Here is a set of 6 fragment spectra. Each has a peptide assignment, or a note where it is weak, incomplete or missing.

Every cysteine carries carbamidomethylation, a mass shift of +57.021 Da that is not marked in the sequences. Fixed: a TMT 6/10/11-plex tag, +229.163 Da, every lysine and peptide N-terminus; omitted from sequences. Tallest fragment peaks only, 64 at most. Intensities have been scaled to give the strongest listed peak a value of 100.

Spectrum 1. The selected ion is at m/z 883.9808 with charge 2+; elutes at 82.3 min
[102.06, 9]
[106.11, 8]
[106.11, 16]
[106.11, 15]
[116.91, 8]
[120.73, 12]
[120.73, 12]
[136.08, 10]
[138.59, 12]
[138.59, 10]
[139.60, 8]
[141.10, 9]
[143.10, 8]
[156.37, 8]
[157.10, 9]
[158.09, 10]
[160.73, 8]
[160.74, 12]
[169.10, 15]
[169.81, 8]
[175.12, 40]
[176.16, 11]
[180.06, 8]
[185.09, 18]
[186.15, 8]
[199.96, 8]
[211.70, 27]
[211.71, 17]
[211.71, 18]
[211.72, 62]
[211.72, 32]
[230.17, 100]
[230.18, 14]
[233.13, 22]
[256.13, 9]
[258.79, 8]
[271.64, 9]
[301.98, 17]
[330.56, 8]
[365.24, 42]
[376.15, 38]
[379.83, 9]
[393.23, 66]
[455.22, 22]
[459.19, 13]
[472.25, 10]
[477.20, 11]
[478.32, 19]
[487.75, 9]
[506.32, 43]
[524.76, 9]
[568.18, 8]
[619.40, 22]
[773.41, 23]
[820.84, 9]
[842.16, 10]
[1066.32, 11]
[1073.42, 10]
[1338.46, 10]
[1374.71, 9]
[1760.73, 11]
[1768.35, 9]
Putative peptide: YLLPYDTLSPAER [confident, 99%]
Share of listed intensity explained: 45%
Cleavages seen: 6 of 12
Species: Drosophila melanogaster
Precursor neutral mass: 1765.947 Da
Residues the ladder does not order: P4-D6, T7-S9, P10-E12
Ions assigned:
[102.06, 9] [imm(E)]
[106.11, 8] [n/a]
[106.11, 16] [n/a]
[106.11, 15] [n/a]
[116.91, 8] [n/a]
[120.73, 12] [n/a]
[120.73, 12] [n/a]
[136.08, 10] [imm(Y)]
[138.59, 12] [n/a]
[138.59, 10] [n/a]
[139.60, 8] [n/a]
[141.10, 9] [n/a]
[143.10, 8] [n/a]
[156.37, 8] [n/a]
[157.10, 9] [n/a]
[158.09, 10] [y1-NH3]
[160.73, 8] [n/a]
[160.74, 12] [n/a]
[169.10, 15] [n/a]
[169.81, 8] [n/a]
[175.12, 40] [y1]
[176.16, 11] [n/a]
[180.06, 8] [n/a]
[185.09, 18] [n/a]
[186.15, 8] [n/a]
[199.96, 8] [n/a]
[211.70, 27] [n/a]
[211.71, 17] [n/a]
[211.71, 18] [n/a]
[211.72, 62] [n/a]
[211.72, 32] [n/a]
[230.17, 100] [intact tag]
[230.18, 14] [n/a]
[233.13, 22] [n/a]
[256.13, 9] [internal-SPA]
[258.79, 8] [n/a]
[271.64, 9] [n/a]
[301.98, 17] [n/a]
[330.56, 8] [n/a]
[365.24, 42] [a1]
[376.15, 38] [internal-PYD]
[379.83, 9] [n/a]
[393.23, 66] [b1]
[455.22, 22] [y4-NH3]
[459.19, 13] [n/a]
[472.25, 10] [y4]
[477.20, 11] [internal-PYDT]
[478.32, 19] [a2]
[487.75, 9] [n/a]
[506.32, 43] [b2]
[524.76, 9] [n/a]
[568.18, 8] [n/a]
[619.40, 22] [b3]
[773.41, 23] [y7]
[820.84, 9] [n/a]
[842.16, 10] [n/a]
[1066.32, 11] [n/a]
[1073.42, 10] [n/a]
[1338.46, 10] [n/a]
[1374.71, 9] [n/a]
[1760.73, 11] [n/a]
[1768.35, 9] [n/a]

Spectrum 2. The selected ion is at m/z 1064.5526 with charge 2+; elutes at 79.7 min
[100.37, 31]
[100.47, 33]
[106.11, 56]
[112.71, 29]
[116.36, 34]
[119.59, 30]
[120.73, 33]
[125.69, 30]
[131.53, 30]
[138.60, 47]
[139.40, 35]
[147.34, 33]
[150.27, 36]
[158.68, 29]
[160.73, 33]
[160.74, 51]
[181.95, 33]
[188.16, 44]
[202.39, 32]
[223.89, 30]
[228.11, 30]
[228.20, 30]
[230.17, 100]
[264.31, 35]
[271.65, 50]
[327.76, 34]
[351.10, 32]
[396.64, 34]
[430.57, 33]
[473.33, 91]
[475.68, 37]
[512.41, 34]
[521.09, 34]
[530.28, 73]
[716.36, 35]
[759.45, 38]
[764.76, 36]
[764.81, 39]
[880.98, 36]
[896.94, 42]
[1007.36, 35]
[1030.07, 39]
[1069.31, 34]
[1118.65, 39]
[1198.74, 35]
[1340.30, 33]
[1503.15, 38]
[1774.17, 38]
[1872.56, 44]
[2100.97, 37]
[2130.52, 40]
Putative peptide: ANDWLDPDAVAEEPK [tentative, 60%]; else anything else [tentative, 40%]
Precursor neutral mass: 2127.091 Da
Ions assigned:
[100.37, 31] [n/a]
[100.47, 33] [n/a]
[106.11, 56] [n/a]
[112.71, 29] [n/a]
[116.36, 34] [n/a]
[119.59, 30] [n/a]
[120.73, 33] [n/a]
[125.69, 30] [n/a]
[131.53, 30] [n/a]
[138.60, 47] [n/a]
[139.40, 35] [n/a]
[147.34, 33] [n/a]
[150.27, 36] [n/a]
[158.68, 29] [n/a]
[160.73, 33] [n/a]
[160.74, 51] [n/a]
[181.95, 33] [n/a]
[188.16, 44] [n/a]
[202.39, 32] [n/a]
[223.89, 30] [n/a]
[228.11, 30] [n/a]
[228.20, 30] [n/a]
[230.17, 100] [intact tag]
[264.31, 35] [n/a]
[271.65, 50] [n/a]
[327.76, 34] [n/a]
[351.10, 32] [n/a]
[396.64, 34] [n/a]
[430.57, 33] [n/a]
[473.33, 91] [y2]
[475.68, 37] [n/a]
[512.41, 34] [n/a]
[521.09, 34] [n/a]
[530.28, 73] [b3]
[716.36, 35] [b4]
[759.45, 38] [n/a]
[764.76, 36] [n/a]
[764.81, 39] [n/a]
[880.98, 36] [n/a]
[896.94, 42] [n/a]
[1007.36, 35] [n/a]
[1030.07, 39] [n/a]
[1069.31, 34] [n/a]
[1118.65, 39] [n/a]
[1198.74, 35] [n/a]
[1340.30, 33] [n/a]
[1503.15, 38] [n/a]
[1774.17, 38] [n/a]
[1872.56, 44] [n/a]
[2100.97, 37] [n/a]
[2130.52, 40] [n/a]

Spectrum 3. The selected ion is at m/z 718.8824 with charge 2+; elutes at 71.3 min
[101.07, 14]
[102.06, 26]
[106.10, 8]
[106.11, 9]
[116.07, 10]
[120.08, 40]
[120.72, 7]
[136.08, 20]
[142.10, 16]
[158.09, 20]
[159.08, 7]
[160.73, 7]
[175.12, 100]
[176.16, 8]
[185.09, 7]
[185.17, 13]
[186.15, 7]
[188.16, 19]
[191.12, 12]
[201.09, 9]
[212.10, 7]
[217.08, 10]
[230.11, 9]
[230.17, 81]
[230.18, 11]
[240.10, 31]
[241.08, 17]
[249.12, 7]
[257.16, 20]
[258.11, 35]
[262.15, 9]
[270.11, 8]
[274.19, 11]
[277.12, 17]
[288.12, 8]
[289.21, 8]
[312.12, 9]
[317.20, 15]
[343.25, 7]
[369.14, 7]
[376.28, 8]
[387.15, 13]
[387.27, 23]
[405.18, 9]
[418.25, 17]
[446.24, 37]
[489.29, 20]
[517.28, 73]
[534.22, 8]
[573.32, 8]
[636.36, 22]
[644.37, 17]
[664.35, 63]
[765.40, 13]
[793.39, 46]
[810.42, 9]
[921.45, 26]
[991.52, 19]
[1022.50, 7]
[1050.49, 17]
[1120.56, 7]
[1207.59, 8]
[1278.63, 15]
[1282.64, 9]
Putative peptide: SEAFEQEIVR [confident, 99%]
Share of listed intensity explained: 75%
Cleavages seen: 9 of 9
Precursor neutral mass: 1435.750 Da
Residues the ladder does not order: none
Ions assigned:
[101.07, 14] [imm(Q)]
[102.06, 26] [imm(E)]
[106.10, 8] [n/a]
[106.11, 9] [n/a]
[116.07, 10] [n/a]
[120.08, 40] [imm(F)]
[120.72, 7] [n/a]
[136.08, 20] [n/a]
[142.10, 16] [n/a]
[158.09, 20] [y1-NH3]
[159.08, 7] [n/a]
[160.73, 7] [n/a]
[175.12, 100] [y1]
[176.16, 8] [n/a]
[185.09, 7] [n/a]
[185.17, 13] [n/a]
[186.15, 7] [n/a]
[188.16, 19] [n/a]
[191.12, 12] [n/a]
[201.09, 9] [internal-EA]
[212.10, 7] [n/a]
[217.08, 10] [n/a]
[230.11, 9] [internal-EQ-CO]
[230.17, 81] [intact tag]
[230.18, 11] [n/a]
[240.10, 31] [internal-EQ-H2O]
[241.08, 17] [n/a]
[249.12, 7] [internal-FE-CO]
[257.16, 20] [y2-NH3]
[258.11, 35] [internal-EQ]
[262.15, 9] [n/a]
[270.11, 8] [n/a]
[274.19, 11] [y2]
[277.12, 17] [internal-FE]
[288.12, 8] [n/a]
[289.21, 8] [a1]
[312.12, 9] [n/a]
[317.20, 15] [b1]
[343.25, 7] [n/a]
[369.14, 7] [internal-EQE-H2O]
[376.28, 8] [n/a]
[387.15, 13] [internal-EQE]
[387.27, 23] [y3]
[405.18, 9] [internal-FEQ]
[418.25, 17] [a2]
[446.24, 37] [b2]
[489.29, 20] [a3]
[517.28, 73] [b3]
[534.22, 8] [internal-FEQE]
[573.32, 8] [n/a]
[636.36, 22] [a4]
[644.37, 17] [y5]
[664.35, 63] [b4]
[765.40, 13] [a5]
[793.39, 46] [b5]
[810.42, 9] [n/a]
[921.45, 26] [b6]
[991.52, 19] [y8]
[1022.50, 7] [a7]
[1050.49, 17] [b7]
[1120.56, 7] [y9]
[1207.59, 8] [n/a]
[1278.63, 15] [n/a]
[1282.64, 9] [n/a]

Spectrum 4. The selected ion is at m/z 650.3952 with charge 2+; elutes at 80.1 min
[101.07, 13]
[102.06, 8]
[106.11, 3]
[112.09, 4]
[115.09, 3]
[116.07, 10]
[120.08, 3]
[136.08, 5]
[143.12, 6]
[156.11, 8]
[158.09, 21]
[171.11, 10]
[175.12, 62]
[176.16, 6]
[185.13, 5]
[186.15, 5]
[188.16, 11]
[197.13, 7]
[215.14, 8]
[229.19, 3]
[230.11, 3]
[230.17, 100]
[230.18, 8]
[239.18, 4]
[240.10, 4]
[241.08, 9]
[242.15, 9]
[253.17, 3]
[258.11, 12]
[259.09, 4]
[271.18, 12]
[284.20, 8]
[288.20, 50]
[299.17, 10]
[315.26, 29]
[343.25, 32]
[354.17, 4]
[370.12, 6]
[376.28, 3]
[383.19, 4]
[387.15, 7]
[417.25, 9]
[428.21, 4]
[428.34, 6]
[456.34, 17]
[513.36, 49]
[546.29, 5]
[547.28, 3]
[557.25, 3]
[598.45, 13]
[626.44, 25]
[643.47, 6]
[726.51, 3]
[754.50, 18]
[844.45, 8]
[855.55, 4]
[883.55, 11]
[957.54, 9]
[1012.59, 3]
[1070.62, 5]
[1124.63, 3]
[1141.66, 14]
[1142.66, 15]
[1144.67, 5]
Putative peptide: LLGLQEEIR [confident, 99%]
Share of listed intensity explained: 79%
Cleavages seen: 8 of 8
Species: Drosophila melanogaster
Precursor neutral mass: 1298.776 Da
Residues the ladder does not order: none
Ions assigned:
[101.07, 13] [imm(Q)]
[102.06, 8] [imm(E)]
[106.11, 3] [n/a]
[112.09, 4] [imm(R-NH3)]
[115.09, 3] [n/a]
[116.07, 10] [n/a]
[120.08, 3] [n/a]
[136.08, 5] [n/a]
[143.12, 6] [internal-LG-CO]
[156.11, 8] [n/a]
[158.09, 21] [y1-NH3]
[171.11, 10] [internal-LG]
[175.12, 62] [y1]
[176.16, 6] [n/a]
[185.13, 5] [n/a]
[186.15, 5] [n/a]
[188.16, 11] [n/a]
[197.13, 7] [n/a]
[215.14, 8] [n/a]
[229.19, 3] [n/a]
[230.11, 3] [internal-QE-CO]
[230.17, 100] [intact tag]
[230.18, 8] [n/a]
[239.18, 4] [n/a]
[240.10, 4] [internal-QE-H2O]
[241.08, 9] [internal-EE-H2O]
[242.15, 9] [internal-LQ]
[253.17, 3] [n/a]
[258.11, 12] [internal-QE]
[259.09, 4] [internal-EE]
[271.18, 12] [y2-NH3]
[284.20, 8] [internal-LGL]
[288.20, 50] [y2]
[299.17, 10] [internal-GLQ]
[315.26, 29] [a1]
[343.25, 32] [b1]
[354.17, 4] [n/a]
[370.12, 6] [n/a]
[376.28, 3] [n/a]
[383.19, 4] [n/a]
[387.15, 7] [internal-QEE]
[417.25, 9] [y3]
[428.21, 4] [internal-GLQE]
[428.34, 6] [a2]
[456.34, 17] [b2]
[513.36, 49] [b3]
[546.29, 5] [y4]
[547.28, 3] [n/a]
[557.25, 3] [n/a]
[598.45, 13] [a4]
[626.44, 25] [b4]
[643.47, 6] [n/a]
[726.51, 3] [a5]
[754.50, 18] [b5]
[844.45, 8] [y7]
[855.55, 4] [a6]
[883.55, 11] [b6]
[957.54, 9] [y8]
[1012.59, 3] [b7]
[1070.62, 5] [n/a]
[1124.63, 3] [n/a]
[1141.66, 14] [n/a]
[1142.66, 15] [n/a]
[1144.67, 5] [n/a]

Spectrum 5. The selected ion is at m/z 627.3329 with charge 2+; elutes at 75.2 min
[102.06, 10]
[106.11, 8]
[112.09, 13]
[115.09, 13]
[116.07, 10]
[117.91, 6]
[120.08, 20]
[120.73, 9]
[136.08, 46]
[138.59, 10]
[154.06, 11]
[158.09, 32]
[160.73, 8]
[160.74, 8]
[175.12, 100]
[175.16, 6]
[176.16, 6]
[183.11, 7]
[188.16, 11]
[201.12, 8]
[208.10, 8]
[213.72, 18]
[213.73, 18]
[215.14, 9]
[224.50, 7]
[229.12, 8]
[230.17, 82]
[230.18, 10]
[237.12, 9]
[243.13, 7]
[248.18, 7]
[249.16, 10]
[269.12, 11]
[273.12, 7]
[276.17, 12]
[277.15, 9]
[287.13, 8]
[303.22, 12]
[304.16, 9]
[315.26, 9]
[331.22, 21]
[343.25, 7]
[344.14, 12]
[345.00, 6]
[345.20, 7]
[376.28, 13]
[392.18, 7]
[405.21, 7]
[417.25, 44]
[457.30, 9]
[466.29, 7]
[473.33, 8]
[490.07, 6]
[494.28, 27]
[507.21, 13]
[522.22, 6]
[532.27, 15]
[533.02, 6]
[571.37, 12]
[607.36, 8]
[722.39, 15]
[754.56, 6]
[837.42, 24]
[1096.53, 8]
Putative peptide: TYLDDLER [confident, 99%]
Share of listed intensity explained: 61%
Cleavages seen: 7 of 7
Precursor neutral mass: 1252.651 Da
Residues the ladder does not order: none
Ions assigned:
[102.06, 10] [imm(E)]
[106.11, 8] [n/a]
[112.09, 13] [imm(R-NH3)]
[115.09, 13] [n/a]
[116.07, 10] [n/a]
[117.91, 6] [n/a]
[120.08, 20] [n/a]
[120.73, 9] [n/a]
[136.08, 46] [imm(Y)]
[138.59, 10] [n/a]
[154.06, 11] [n/a]
[158.09, 32] [y1-NH3]
[160.73, 8] [n/a]
[160.74, 8] [n/a]
[175.12, 100] [y1]
[175.16, 6] [n/a]
[176.16, 6] [n/a]
[183.11, 7] [n/a]
[188.16, 11] [n/a]
[201.12, 8] [internal-LD-CO]
[208.10, 8] [n/a]
[213.72, 18] [n/a]
[213.73, 18] [n/a]
[215.14, 9] [internal-LE-CO]
[224.50, 7] [n/a]
[229.12, 8] [internal-LD]
[230.17, 82] [intact tag]
[230.18, 10] [n/a]
[237.12, 9] [n/a]
[243.13, 7] [internal-LE]
[248.18, 7] [n/a]
[249.16, 10] [internal-YL-CO]
[269.12, 11] [n/a]
[273.12, 7] [n/a]
[276.17, 12] [n/a]
[277.15, 9] [internal-YL]
[287.13, 8] [y2-NH3]
[303.22, 12] [a1]
[304.16, 9] [y2]
[315.26, 9] [n/a]
[331.22, 21] [b1]
[343.25, 7] [n/a]
[344.14, 12] [internal-LDD]
[345.00, 6] [n/a]
[345.20, 7] [n/a]
[376.28, 13] [n/a]
[392.18, 7] [internal-YLD]
[405.21, 7] [n/a]
[417.25, 44] [y3]
[457.30, 9] [n/a]
[466.29, 7] [a2]
[473.33, 8] [n/a]
[490.07, 6] [n/a]
[494.28, 27] [b2]
[507.21, 13] [internal-YLDD]
[522.22, 6] [n/a]
[532.27, 15] [y4]
[533.02, 6] [n/a]
[571.37, 12] [n/a]
[607.36, 8] [b3]
[722.39, 15] [b4]
[754.56, 6] [n/a]
[837.42, 24] [b5]
[1096.53, 8] [n/a]

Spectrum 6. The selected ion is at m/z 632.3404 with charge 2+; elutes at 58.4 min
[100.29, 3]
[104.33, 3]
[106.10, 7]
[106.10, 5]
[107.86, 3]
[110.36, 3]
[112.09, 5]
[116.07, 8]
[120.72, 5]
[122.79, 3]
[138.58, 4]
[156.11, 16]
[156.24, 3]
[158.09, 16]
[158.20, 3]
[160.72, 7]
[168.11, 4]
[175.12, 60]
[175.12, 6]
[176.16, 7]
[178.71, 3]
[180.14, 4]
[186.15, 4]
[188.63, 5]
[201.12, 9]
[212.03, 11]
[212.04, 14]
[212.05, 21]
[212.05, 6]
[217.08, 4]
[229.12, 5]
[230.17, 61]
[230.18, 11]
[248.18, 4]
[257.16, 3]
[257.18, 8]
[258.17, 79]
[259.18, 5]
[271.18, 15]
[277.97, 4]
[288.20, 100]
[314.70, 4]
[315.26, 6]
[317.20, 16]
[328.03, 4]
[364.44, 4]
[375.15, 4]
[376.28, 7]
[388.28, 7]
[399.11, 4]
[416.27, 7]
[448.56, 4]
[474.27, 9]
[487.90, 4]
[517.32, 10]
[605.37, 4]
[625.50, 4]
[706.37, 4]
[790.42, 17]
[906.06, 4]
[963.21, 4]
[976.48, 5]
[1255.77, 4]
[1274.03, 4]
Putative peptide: SVTGTDADLR [confident, 99%]
Share of listed intensity explained: 49%
Cleavages seen: 6 of 9
Precursor neutral mass: 1262.666 Da
Residues the ladder does not order: G4-D6, A7-D8
Ions assigned:
[100.29, 3] [n/a]
[104.33, 3] [n/a]
[106.10, 7] [n/a]
[106.10, 5] [n/a]
[107.86, 3] [n/a]
[110.36, 3] [n/a]
[112.09, 5] [imm(R-NH3)]
[116.07, 8] [n/a]
[120.72, 5] [n/a]
[122.79, 3] [n/a]
[138.58, 4] [n/a]
[156.11, 16] [n/a]
[156.24, 3] [n/a]
[158.09, 16] [y1-NH3]
[158.20, 3] [n/a]
[160.72, 7] [n/a]
[168.11, 4] [n/a]
[175.12, 60] [y1]
[175.12, 6] [n/a]
[176.16, 7] [n/a]
[178.71, 3] [n/a]
[180.14, 4] [n/a]
[186.15, 4] [n/a]
[188.63, 5] [n/a]
[201.12, 9] [n/a]
[212.03, 11] [n/a]
[212.04, 14] [n/a]
[212.05, 21] [n/a]
[212.05, 6] [n/a]
[217.08, 4] [n/a]
[229.12, 5] [n/a]
[230.17, 61] [intact tag]
[230.18, 11] [n/a]
[248.18, 4] [n/a]
[257.16, 3] [n/a]
[257.18, 8] [n/a]
[258.17, 79] [n/a]
[259.18, 5] [n/a]
[271.18, 15] [y2-NH3]
[277.97, 4] [n/a]
[288.20, 100] [y2]
[314.70, 4] [n/a]
[315.26, 6] [n/a]
[317.20, 16] [b1]
[328.03, 4] [n/a]
[364.44, 4] [n/a]
[375.15, 4] [internal-TGTD]
[376.28, 7] [n/a]
[388.28, 7] [a2]
[399.11, 4] [n/a]
[416.27, 7] [b2]
[448.56, 4] [n/a]
[474.27, 9] [y4]
[487.90, 4] [n/a]
[517.32, 10] [b3]
[605.37, 4] [n/a]
[625.50, 4] [n/a]
[706.37, 4] [n/a]
[790.42, 17] [b6]
[906.06, 4] [n/a]
[963.21, 4] [n/a]
[976.48, 5] [b8]
[1255.77, 4] [n/a]
[1274.03, 4] [n/a]

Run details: Species of origin: Drosophila melanogaster. Sample details: material: whole embryos; time: 3-5 h after egg laying (post-MZT); extract: iPOND streptavidin pull-down of EdU-labelled nascent chromatin; multiplexed conditions: EdU pulse and thymidine chase replicates. Protein digestion was performed with trypsin. The fragments were produced by HCD.